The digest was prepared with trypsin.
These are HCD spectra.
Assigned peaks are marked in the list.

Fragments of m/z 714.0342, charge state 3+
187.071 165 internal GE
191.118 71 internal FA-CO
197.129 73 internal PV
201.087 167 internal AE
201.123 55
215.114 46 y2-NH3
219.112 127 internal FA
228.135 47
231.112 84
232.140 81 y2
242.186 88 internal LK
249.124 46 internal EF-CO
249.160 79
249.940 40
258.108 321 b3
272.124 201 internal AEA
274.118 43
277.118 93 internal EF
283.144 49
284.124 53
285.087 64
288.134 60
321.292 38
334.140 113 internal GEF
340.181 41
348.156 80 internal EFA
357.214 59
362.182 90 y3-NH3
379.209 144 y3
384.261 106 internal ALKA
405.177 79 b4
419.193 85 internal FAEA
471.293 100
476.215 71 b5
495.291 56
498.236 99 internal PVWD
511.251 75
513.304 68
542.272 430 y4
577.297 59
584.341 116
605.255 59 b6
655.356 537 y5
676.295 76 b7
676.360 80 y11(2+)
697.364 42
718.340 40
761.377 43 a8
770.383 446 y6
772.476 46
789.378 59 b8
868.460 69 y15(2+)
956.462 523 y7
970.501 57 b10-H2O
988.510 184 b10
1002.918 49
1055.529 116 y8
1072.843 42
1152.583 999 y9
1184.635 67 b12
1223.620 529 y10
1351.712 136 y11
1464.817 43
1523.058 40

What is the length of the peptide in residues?
Number of residues: 19.

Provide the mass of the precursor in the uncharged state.
Take the m/z, subtract 1.00728, multiply what remains by 3, and you get 2139.081 Da.

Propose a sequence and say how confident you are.
AGEFAEALKAPVWDIYFGR (near certain)